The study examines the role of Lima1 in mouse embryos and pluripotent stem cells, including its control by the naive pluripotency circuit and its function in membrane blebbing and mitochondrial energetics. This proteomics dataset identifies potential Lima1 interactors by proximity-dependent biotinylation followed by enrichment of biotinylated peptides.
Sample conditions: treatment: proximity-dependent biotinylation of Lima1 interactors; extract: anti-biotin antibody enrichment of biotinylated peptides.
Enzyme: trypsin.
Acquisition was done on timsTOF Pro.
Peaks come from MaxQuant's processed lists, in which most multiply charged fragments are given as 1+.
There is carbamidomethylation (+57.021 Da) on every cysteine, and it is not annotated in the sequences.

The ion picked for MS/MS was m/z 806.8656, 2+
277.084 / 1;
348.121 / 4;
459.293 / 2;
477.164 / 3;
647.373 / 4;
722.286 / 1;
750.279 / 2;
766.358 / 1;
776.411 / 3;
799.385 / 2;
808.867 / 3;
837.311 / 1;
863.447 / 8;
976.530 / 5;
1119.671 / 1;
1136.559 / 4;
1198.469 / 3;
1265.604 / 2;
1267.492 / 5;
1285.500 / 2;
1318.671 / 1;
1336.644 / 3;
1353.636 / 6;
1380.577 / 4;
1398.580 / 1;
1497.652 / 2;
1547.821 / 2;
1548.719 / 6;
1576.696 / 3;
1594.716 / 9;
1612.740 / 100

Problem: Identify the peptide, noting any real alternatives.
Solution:
1) M[+15.9949]EAECLSESTALQK (confidence 99%)

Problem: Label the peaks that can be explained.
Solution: 459.293: y4, 647.373: y6, 776.411: y7, 863.447: y8, 976.530: y9, 1136.559: y10, 1265.604: y11, 1336.644: y12, 277.084: b2, 348.121: b3, 477.164: b4, 750.279: b6, 837.311: b7, 722.286: a6